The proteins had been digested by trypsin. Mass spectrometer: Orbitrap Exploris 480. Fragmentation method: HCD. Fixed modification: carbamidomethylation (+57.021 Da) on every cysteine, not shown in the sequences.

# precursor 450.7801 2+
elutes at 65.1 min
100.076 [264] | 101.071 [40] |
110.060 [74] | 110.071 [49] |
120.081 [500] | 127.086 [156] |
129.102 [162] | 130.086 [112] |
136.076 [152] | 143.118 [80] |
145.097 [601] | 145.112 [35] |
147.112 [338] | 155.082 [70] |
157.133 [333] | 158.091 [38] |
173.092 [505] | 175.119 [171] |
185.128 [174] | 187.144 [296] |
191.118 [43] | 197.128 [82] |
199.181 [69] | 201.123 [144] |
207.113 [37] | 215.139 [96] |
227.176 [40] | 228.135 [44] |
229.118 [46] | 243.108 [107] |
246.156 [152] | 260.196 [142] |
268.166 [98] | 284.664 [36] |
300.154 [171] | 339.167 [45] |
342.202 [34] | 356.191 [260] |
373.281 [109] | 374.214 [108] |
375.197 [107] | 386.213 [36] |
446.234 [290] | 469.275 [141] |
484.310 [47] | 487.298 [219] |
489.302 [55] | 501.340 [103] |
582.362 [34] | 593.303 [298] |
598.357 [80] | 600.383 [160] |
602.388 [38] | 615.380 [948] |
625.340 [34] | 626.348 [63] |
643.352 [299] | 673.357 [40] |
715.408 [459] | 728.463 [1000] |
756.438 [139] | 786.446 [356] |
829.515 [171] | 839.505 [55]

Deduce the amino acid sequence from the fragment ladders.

The neutral mass is 899.546 Da for the 2+ precursor at m/z 450.7801.

y series from the C-terminal end, starting value H2O + H+ (19.018):
y1 147.112: +128.094 = K
y2 260.196: +113.084 = L/I
y3 373.281: +113.085 = L/I
y4 501.340: +128.059 = Q
y5 615.380: +114.040 = N
y6 728.463: +113.083 = L/I
y7 829.515: +101.052 = T
Step from the final y ion to the whole peptide (MH+): 71.04 = A

The match is the peptide ATINQLLK. Its calculated mass is 899.544 Da. Caveat: nothing in these steps tells L from I.

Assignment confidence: confident, 99%
Explained peaks: y1 = 147.112; y2 = 260.196; y3 = 373.281; y4 = 501.340; y5 = 615.380; y6 = 728.463; y7 = 829.515; b2 = 173.092; y1-H2O = 129.102; y1-NH3 = 130.086; y4-NH3 = 484.310; y5-NH3 = 598.357; b2-H2O = 155.082; b3-H2O = 268.166; a2 = 145.097; internal INQ = 356.191; internal INQL = 469.275; immonium Q = 101.071
Probably co-isolated: RTGLGTGLFAEAR (3+), giving y1 = 175.119; y2 = 246.156; y3 = 375.197; y4 = 446.234; y5 = 593.303; b7 = 643.352; b8 = 756.438